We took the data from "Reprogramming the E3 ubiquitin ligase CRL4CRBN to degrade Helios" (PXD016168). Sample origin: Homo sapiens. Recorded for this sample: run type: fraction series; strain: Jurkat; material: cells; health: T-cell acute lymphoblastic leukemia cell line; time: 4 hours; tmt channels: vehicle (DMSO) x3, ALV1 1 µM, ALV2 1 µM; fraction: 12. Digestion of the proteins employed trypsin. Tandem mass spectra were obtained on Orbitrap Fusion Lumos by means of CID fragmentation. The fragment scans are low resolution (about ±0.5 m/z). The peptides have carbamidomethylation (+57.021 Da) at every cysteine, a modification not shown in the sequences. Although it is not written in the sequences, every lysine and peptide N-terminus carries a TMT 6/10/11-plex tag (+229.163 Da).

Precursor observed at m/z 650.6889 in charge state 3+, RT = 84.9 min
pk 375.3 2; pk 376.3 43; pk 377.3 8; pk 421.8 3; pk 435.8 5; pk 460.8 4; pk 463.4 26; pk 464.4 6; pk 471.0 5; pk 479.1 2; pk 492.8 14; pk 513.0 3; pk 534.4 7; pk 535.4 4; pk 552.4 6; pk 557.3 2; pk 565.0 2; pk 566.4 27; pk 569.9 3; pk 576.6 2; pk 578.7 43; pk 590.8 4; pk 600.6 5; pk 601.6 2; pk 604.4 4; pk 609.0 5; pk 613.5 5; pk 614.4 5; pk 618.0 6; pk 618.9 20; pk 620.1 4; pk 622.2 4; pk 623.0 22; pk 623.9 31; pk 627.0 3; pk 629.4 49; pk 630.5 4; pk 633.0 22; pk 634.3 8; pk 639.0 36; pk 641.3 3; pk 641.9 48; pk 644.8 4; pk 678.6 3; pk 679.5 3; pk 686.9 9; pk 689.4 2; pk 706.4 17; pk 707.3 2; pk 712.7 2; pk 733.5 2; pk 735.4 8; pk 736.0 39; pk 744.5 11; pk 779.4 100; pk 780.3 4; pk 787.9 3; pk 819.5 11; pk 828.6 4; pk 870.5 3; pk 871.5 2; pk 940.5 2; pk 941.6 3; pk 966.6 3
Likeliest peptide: M[Oxidation]VLSGHNFLQDSK
Match confidence: confident, 99%
Mods: oxidation on M1
Calculated mass: 1949.0446 Da
Mass error: +0.1 ppm
Intensity explained: 28%
From protein: Nuclear factor of activated T-cells, cytoplasmic 1 (NFATC1, O95644)
Residues: 614-626
Species: Homo sapiens
Neutral mass: 1949.045 Da
Fragment assignments:
376.3: y1
435.8: b6^2+
463.4: y2
464.4: y2 M+1
492.8: b7^2+
566.4: b8^2+
623.0: b9^2+
686.9: b10^2+
706.4: y4
707.3: y4 M+1
733.5: b5
735.4: b11-H2O^2+
744.5: b11^2+
819.5: y5
870.5: b6